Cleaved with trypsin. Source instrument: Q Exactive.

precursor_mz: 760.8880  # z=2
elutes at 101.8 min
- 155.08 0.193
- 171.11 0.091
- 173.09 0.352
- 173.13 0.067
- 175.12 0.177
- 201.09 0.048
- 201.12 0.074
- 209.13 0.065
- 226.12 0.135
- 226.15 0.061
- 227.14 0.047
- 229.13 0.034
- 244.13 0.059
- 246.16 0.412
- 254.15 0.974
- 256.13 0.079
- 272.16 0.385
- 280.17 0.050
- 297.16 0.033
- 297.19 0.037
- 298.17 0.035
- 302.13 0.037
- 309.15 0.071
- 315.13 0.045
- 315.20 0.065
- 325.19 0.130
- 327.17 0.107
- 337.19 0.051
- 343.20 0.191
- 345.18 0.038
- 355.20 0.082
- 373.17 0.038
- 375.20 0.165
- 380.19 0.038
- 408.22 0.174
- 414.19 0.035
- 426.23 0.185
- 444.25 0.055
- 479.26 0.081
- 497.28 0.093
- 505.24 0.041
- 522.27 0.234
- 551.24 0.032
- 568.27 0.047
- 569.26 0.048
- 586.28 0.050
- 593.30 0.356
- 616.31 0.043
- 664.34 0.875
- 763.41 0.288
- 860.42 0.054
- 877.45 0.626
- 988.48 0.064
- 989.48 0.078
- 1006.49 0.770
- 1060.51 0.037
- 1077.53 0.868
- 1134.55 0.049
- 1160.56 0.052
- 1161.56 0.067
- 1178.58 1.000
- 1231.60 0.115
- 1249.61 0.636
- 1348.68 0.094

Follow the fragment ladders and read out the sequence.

The 2+ precursor at m/z 760.8880 corresponds to a neutral mass of 1519.761 Da.

y ions read from the C-terminal end; the starting point is water plus a proton (19.018):
y1 175.12: +156.10 = R
y2 246.16: +71.04 = A
y3 375.20: +129.04 = E
y4 522.27: +147.07 = F
y5 593.30: +71.03 = A
y6 664.34: +71.04 = A
y7 763.41: +99.07 = V
y8 877.45: +114.04 = N
y9 1006.49: +129.04 = E
y10 1077.53: +71.04 = A
y11 1178.58: +101.05 = T
y12 1249.61: +71.03 = A
y13 1348.68: +99.07 = V
Intact peptide (MH+) less the final y ion: 172.09 = maybe A + T; order not shown

In the b series, reading runs from the N-terminus and begins at a proton (1.007):
b2 173.09: +172.08 = maybe A + T; order not shown
b3 272.16: +99.07 = V
b4 343.20: +71.04 = A
b5 444.25: +101.05 = T

These steps get as far as {172.08}VATAENVAAFEAR, leaving the gaps open.

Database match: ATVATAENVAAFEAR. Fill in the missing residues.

AT weighs 172.085, for the gap of 172.08.
Total: 1519.763 Da calculated, 1519.761 Da from the precursor.

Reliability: 99%
Fragment assignments: b2-H2O+ 155.08; int(VA) 171.11; b2+ 173.09; int(TV-CO) 173.13; y1+ 175.12; int(AE) 201.09; int(TV) 201.12; int(ATA-H2O) 226.12; y2-NH3+ 229.13; int(ATA) 244.13; y2+ 246.16; b3-H2O+ 254.15; b3+ 272.16; int(TAE) 302.13; int(AEN) 315.13; a4+ 315.20; b4-H2O+ 325.19; b4+ 343.20; int(ATAE) 373.17; y3+ 375.20; int(AENV) 414.19; b5-H2O+ 426.23; b5+ 444.25; y4-NH3+ 505.24; y4+ 522.27; y5+ 593.30; y12-H2O++ 616.31; y6+ 664.34; y7+ 763.41; y8-NH3+ 860.42; y8+ 877.45; y9-H2O+ 988.48; y9-NH3+ 989.48; y9+ 1006.49; y10-NH3+ 1060.51; y10+ 1077.53; y11-H2O+ 1160.56; y11-NH3+ 1161.56; y11+ 1178.58; y12-H2O+ 1231.60; y12+ 1249.61; y13+ 1348.68